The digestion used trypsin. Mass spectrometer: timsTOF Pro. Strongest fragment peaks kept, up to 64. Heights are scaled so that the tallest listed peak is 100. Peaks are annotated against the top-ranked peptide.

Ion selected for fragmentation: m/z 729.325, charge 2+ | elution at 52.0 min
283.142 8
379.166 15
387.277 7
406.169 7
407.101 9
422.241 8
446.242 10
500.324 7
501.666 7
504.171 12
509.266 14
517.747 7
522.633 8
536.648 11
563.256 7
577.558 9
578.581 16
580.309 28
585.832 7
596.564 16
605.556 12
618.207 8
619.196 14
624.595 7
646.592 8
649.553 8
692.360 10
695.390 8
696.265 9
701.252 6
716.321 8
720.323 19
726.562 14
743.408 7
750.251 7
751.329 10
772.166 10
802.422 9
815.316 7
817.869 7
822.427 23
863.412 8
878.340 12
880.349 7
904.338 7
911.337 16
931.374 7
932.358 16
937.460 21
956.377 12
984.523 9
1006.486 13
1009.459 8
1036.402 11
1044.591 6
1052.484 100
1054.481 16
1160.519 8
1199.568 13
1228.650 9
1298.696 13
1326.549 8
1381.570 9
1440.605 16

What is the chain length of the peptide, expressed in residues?
A total of 13 residues.

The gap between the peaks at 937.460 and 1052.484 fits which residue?
The match is asparagine (N) with deamidation: gap 115.024, residue mass 115.027.

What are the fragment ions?
422.24 = y3, 509.27 = y4, 580.31 = y5, 822.43 = y7, 937.46 = y8, 1052.48 = y9, 1199.57 = y10, 406.17 = b4, 878.34 = b8, 1036.40 = b10, 517.75 = y9-H2O²⁺, 504.17 = b5-NH3, 618.21 = b6-H2O, 619.20 = b6-NH3, 931.37 = b9-H2O, 932.36 = b9-NH3, 720.32 = parent-H2O²⁺

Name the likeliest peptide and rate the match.
SGNFN(deam)DEIASQFK
Certainty: 99%

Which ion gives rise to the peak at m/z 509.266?
Peak at m/z 509.266, assigned y4: the last 4 residues (SQFK), charge 1+.

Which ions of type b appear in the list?
b4, b8 and b10.

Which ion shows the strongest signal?
What appears at m/z 1052.484 is y9, namely the last 9 residues (NDEIASQFK), charge 1+.

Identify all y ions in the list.
y3, y4, y5, y7, y8, y9 and y10.